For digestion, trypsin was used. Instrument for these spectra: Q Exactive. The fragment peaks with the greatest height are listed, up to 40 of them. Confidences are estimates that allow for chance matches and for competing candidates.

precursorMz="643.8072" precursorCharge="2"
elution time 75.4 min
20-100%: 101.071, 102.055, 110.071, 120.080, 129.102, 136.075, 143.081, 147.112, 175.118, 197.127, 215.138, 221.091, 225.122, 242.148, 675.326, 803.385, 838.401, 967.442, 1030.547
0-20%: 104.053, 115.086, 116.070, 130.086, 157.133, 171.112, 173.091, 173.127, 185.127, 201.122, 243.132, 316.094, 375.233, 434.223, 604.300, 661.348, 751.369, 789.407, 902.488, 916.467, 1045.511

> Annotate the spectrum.
  175.12 y1 +R
  375.23 y3 +SL
  604.30 y5 +ND
  751.37 y6 +F
  838.40 y7 +S
  967.44 y8 +E
  221.09 b2 +YG
  102.06 imm(E)
  120.08 imm(F)
  136.08 imm(Y)

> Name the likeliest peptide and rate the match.
YGVESFNDSLR (99%)
Likely co-fragmented peptide: ELEIQLEEER, 2+, precursor 644.33. Ions: b2 243.13, y5 675.33, y6 803.39, y7 916.47, y8 1045.51